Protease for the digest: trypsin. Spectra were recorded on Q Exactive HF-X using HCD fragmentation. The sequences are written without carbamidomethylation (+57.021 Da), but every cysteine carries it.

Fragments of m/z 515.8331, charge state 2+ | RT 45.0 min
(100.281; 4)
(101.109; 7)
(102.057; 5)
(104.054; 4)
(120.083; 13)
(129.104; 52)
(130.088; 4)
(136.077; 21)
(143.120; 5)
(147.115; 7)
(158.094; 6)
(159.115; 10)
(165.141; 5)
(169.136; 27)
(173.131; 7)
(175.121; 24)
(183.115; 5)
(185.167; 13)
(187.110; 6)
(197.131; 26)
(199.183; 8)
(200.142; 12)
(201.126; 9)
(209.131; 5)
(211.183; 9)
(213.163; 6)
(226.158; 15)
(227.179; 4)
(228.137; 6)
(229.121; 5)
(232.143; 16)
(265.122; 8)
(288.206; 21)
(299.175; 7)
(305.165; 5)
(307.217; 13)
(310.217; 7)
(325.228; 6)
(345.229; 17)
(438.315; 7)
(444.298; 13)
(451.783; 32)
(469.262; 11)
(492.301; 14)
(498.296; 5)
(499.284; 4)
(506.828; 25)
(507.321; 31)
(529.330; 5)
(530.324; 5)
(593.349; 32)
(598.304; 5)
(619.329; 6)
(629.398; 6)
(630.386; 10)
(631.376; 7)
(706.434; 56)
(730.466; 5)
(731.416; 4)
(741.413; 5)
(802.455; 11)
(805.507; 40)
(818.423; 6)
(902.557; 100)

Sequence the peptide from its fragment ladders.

The precursor has m/z 515.8331 and charge 2+, which gives a neutral mass of 1029.652 Da.

Series: y; read from: C-terminus; start: water plus a proton (19.018):
y1 175.121: +156.103 = R
y(n) 492.301: +317.180 = a gap that this step does not resolve
y(n) 593.349: +101.048 = T
y(n) 706.434: +113.085 = L/I
y(n) 805.507: +99.073 = V
y(n) 902.557: +97.050 = P
Gap between the last y ion and the whole peptide (MH+): 128.10 = K

The b-ion series, read from the N-terminus, with a start of 1.007 (one proton):
b2 226.158: +225.151 = a gap (could be K + P, in either order)
b3 325.228: +99.070 = V
b4 438.315: +113.087 = L/I

From these steps alone: KPVLT<gap 317.180>R. Any L could be I.

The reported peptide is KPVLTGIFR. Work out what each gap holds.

317.180 Da is GIF, whose residues add up to 317.174.
Whole peptide: calculated 1029.634 Da, measured 1029.652.

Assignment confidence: near certain
Fragment annotation: 175.121 y1; 492.301 y4; 593.349 y5; 706.434 y6; 805.507 y7; 902.557 y8; 451.783 y8++; 226.158 b2; 325.228 b3; 438.315 b4; 158.094 y1-NH3; 305.165 y2-NH3; 209.131 b2-NH3; 307.217 b3-H2O; 101.109 a1; 506.828 p-H2O++; 507.321 p-NH3++; 169.136 internal PV-CO; 185.167 internal VL-CO; 197.131 internal PV; 213.163 internal VL; 310.217 internal PVL; 120.083 immonium F